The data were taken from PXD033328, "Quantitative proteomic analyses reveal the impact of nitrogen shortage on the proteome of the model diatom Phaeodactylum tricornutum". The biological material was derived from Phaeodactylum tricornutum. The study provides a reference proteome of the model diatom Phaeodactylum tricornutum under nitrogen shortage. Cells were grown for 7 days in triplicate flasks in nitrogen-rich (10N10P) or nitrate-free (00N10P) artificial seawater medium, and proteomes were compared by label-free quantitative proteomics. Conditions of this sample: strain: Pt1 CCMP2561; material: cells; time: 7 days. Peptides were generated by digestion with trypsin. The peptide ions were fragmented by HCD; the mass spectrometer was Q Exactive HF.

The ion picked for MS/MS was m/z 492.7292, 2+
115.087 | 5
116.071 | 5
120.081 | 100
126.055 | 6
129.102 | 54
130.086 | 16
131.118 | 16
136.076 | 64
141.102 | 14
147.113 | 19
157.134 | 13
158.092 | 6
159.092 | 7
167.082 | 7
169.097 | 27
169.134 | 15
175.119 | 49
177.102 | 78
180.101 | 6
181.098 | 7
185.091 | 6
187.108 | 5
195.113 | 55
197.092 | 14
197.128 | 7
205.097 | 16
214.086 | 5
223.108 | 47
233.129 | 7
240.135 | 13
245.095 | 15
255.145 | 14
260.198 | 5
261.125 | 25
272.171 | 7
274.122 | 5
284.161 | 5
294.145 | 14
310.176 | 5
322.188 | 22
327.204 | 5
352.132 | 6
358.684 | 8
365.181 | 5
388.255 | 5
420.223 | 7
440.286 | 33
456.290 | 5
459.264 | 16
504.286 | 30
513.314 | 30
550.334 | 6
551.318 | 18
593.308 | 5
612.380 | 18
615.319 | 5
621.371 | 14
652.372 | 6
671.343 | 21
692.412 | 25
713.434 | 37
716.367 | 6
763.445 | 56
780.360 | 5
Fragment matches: 120.08 imm(F) | 177.10 a2 | 129.10 y1-H2O | 440.29 y4-CH4SO | 504.29 y4 | 147.11 y1 | 205.10 b2 | 130.09 y1-NH3 | 716.37 y6-CH4SO | 352.13 b3 | 615.32 y5-H2O | 780.36 y6 | 260.20 y2
Candidates:
#1 GFM(+15.99)EPM(+15.99)LK, 99%
Modifications: oxidation on M3 and oxidation on M6
Calculated monoisotopic mass: 983.4456 Da
Mass error: -1.8 ppm
Bonds covered: 5 of 7
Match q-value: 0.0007
Taxon: Phaeodactylum tricornutum
Precursor neutral mass: 983.444 Da